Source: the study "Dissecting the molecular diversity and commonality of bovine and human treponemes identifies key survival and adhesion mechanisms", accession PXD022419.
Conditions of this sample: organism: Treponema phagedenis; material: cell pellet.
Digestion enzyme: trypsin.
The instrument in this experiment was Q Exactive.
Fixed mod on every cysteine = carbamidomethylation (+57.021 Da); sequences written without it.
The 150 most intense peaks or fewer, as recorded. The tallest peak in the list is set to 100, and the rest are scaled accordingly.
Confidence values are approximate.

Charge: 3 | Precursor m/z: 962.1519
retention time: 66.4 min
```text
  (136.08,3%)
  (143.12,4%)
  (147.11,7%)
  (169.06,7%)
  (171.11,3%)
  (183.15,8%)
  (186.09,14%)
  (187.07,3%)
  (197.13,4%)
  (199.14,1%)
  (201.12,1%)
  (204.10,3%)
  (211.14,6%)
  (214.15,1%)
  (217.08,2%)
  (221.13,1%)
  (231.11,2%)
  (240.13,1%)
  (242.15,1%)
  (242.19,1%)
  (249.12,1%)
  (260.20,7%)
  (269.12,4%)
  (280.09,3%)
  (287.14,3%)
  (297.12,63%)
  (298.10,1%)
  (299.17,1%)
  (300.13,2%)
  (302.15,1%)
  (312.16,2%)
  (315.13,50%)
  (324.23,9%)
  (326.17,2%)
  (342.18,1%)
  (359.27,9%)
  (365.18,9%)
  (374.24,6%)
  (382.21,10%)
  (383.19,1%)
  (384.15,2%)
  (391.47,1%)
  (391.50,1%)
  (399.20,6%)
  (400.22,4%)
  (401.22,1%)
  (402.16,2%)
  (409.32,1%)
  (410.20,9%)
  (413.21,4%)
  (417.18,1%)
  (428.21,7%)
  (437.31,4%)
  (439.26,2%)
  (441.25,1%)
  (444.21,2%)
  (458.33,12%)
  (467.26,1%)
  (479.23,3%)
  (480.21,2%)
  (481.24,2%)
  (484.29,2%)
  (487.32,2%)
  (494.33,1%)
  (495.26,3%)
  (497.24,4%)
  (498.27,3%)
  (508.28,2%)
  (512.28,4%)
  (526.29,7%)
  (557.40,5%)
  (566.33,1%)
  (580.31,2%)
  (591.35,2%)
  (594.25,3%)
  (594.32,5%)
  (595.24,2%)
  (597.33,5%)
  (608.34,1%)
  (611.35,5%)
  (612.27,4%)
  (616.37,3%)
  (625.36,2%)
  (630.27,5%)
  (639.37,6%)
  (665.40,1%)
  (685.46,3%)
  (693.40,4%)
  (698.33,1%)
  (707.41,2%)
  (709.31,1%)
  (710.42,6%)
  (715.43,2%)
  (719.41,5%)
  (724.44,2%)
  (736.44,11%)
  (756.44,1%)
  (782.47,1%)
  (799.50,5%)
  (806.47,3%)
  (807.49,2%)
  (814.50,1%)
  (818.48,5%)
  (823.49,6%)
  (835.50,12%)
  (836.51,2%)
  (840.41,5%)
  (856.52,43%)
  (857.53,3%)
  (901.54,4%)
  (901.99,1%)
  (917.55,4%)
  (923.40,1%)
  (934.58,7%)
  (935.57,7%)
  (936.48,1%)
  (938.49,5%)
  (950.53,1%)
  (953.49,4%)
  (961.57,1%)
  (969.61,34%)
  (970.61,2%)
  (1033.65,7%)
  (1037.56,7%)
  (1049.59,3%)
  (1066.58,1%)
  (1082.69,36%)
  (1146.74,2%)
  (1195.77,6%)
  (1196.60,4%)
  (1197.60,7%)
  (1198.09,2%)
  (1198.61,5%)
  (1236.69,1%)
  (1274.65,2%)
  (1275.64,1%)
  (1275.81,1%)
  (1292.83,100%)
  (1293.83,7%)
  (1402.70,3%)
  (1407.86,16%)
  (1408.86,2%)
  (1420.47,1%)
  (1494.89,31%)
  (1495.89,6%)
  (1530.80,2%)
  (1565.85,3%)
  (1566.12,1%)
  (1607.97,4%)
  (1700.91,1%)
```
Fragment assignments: a2 = 143.12, y1 = 147.11, b2 = 171.11, y2-H2O = 242.19, y2 = 260.20, y4 = 374.24, y5 = 487.32, y6 = 616.37, y7 = 715.43, y8 = 814.50, y9 = 901.54, y22++ = 1198.09, y12 = 1274.65, y12 M+1 = 1275.64, y13 = 1402.70, y14 = 1530.80, y16 = 1700.91
Peptide: AVFTAFDTETTGLKQEEDSVVEIGGIK
Est. probability: 90%
Modifications: none
Molecular formula: C127H202N30O46
Monoisotopic mass: 2883.4389 Da
Error: -1.8 ppm
Matched intensity: 6%
Bond coverage: 14 of 26
Stretches of unproven order: A1-V2, F3-A5, F6-T11, G12-L13, E16-D18
Looks chimeric with: EGQISDPILLGNQVVVLK, 2+, precursor 961.55. Ions: b2 = 187.07, b3 = 315.13, y3 = 359.27, b4 = 428.21, y4 = 458.33, y5 = 557.40, b6 = 630.27, y6 = 685.46, y7 = 799.50, b8 = 840.41, y8 = 856.52, b9 = 953.49, y9 = 969.61, b10 = 1066.58, y10 = 1082.69, y11 = 1195.77, y12 = 1292.83, y13 = 1407.86, y14 = 1494.89, y15 = 1607.97